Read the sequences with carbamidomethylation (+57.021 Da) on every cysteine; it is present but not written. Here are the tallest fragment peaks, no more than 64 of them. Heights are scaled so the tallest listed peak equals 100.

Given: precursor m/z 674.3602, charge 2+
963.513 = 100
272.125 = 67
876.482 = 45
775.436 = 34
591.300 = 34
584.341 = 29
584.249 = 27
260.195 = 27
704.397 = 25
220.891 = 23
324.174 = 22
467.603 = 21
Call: EAALSTALSEK[+72.0211]R
P(correct): 0.70
Other possibilities: anything else - 0.30
Peaks accounted for: 963.513: y_8; 272.125: b_3; 876.482: y_7; 775.436: y_6; 704.397: y_5

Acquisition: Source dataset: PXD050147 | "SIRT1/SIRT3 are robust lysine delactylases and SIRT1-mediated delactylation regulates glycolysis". Species: Homo sapiens. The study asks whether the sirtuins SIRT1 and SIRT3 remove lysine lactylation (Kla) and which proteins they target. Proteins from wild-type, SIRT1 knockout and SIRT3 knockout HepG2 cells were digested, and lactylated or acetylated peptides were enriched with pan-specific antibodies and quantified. Sample details: strain: HepG2; material: cells; health: hepatoblastoma; genotype: SIRT1 knockout; extract: lysine lactylation peptide enrichment (pan anti-Kla). Enzyme: trypsin. Peptides were fragmented with HCD and the spectra were recorded on Q Exactive HF.